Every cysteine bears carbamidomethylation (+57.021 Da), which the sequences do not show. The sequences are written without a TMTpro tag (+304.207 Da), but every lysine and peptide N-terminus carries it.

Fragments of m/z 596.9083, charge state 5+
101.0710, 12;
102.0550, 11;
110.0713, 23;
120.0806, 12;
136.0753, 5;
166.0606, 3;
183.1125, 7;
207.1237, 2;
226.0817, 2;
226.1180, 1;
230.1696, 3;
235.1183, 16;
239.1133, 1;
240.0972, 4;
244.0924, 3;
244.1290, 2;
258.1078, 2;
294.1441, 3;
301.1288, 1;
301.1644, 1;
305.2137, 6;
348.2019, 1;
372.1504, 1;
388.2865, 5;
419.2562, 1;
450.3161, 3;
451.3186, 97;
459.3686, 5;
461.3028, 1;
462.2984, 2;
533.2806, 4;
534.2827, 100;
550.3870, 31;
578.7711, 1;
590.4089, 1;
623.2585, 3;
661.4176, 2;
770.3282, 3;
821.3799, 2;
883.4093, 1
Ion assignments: 101.0710 Q immonium | 102.0550 E immonium | 110.0713 H immonium | 120.0806 F immonium | 136.0753 Y immonium | 207.1237 PH-CO internal | 226.0817 NE-H2O internal | 235.1183 PH internal | 239.1133 TH internal | 240.0972 EQ-H2O internal | 244.0924 NE internal | 258.1078 EQ internal | 301.1288 HY internal | 305.2137 whole tag | 348.2019 PHL internal | 372.1504 NEQ internal | 419.2562 b1 | 451.3186 y1 | 534.2827 b2 | 550.3870 y2 | 578.7711 b7++ | 623.2585 PHLCD internal | 661.4176 y3-NH3 | 770.3282 PHLCDF internal | 883.4093 b12-H2O++
Peptide: NDPHLCDFIETHYLNEQVK
Conf.: 90%
Mods: only the fixed ones; Elemental formula: C120[13C]14H204N30[15N]4O40S; Calculated mass: 2979.5046 Da; Precursor error: +0.2 ppm; Bond coverage: 5 of 18; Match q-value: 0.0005; Source protein: Ferritin heavy chain (FTH1, P02794); Position in protein: 126-144

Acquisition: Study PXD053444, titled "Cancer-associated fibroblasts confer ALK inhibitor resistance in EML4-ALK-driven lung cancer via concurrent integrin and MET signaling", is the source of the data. The material is from Homo sapiens. Digestion protease: trypsin. For these measurements the instrument was Q Exactive and fragmentation was done by HCD.